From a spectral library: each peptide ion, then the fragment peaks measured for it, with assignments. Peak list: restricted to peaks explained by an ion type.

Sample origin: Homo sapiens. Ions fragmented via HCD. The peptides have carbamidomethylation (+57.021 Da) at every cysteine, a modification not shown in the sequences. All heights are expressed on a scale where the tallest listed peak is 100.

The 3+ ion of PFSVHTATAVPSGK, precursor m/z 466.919
110.072 25 immonium H
120.082 11 immonium F
129.103 19 y1-H2O
130.087 8 y1-NH3
147.113 9 y1
186.124 9 y2-H2O
204.135 15 y2
217.135 35 a2
239.115 6 HT internal
245.130 9 b2
284.650 14 b5(2+)
291.167 15 y3
314.152 7 b3-H2O
326.168 13 b6-H2O(2+)
335.173 9 b6(2+)
370.211 15 y4-H2O
388.221 100 y4
412.209 9 b8-H2O(2+)
413.219 7 b4-H2O
475.760 17 y10-H2O(2+)
487.291 7 y5
558.328 9 y6
568.807 6 y12-H2O(2+)
642.345 7 y7-NH3
659.374 15 y7
730.411 11 y8
831.455 7 y9
Chance of being right: 0.99

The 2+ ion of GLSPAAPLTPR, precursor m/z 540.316
141.103 15 PA-CO internal
143.119 16 a2
157.098 5 SP-CO internal
169.098 33 PA internal
171.114 12 b2
175.120 4 y1
185.093 7 SP internal
211.145 2 PL internal
238.120 22 SPA-H2O internal
240.135 22 b3-H2O
255.147 5 y2-NH3
256.130 13 SPA internal
258.146 6 b3
272.173 6 y2
292.183 4 y5(2+)
312.194 2 PLT internal
327.168 6 SPAA internal
356.195 1 y3-NH3
373.220 5 y3
411.749 2 y8(2+)
479.264 4 b6-H2O
486.306 6 y4
497.276 2 b6
565.346 4 y5-H2O
583.359 100 y5
636.389 3 y6-H2O
654.397 47 y6
725.434 25 y7
822.486 22 y8
909.513 4 y9
Chance of being right: 0.99

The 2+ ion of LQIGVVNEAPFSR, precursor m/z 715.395
101.072 7 immonium Q
120.081 19 immonium F
171.113 5 IG internal
175.119 12 y1
214.155 7 a2
225.124 21 b2-NH3
242.150 92 b2
270.181 12 IGV internal
299.173 4 QIG internal
355.235 6 b3
398.241 5 QIGV internal
412.255 7 b4
489.247 8 y4-NH3
506.273 27 y4
577.309 32 y5
649.846 5 y12-H2O(2+)
706.354 11 y6
820.395 48 y7
919.464 79 y8
1018.532 16 y9
1075.553 100 y10
1171.612 4 y11-NH3
1188.638 87 y11
1299.667 4 y12-NH3
Chance of being right: 0.99